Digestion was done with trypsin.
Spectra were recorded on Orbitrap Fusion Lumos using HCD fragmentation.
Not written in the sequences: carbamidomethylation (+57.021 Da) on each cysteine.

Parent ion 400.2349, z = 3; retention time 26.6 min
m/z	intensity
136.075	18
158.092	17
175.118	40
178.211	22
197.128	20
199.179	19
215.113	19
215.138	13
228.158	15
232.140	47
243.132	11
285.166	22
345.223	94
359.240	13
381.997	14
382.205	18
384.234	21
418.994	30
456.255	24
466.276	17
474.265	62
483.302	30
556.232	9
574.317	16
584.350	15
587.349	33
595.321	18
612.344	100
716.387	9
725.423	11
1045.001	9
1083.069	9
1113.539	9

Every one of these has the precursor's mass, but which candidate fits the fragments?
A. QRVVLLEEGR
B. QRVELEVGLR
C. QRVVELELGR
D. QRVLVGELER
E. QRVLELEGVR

Select C (QRVVELELGR).

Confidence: 99%
Labelled peaks: y1 (175.118), y2 (232.140), y3 (345.223), y4 (474.265), y5 (587.349), y6 (716.387), b2 (285.166), b3 (384.234), b4 (483.302), b5 (612.344), b6 (725.423), y1-NH3 (158.092), y2-NH3 (215.113), y4-H2O (456.255), b4-NH3 (466.276), b5-NH3 (595.321), a5 (584.350), internal EL-CO (215.138), internal EL (243.132)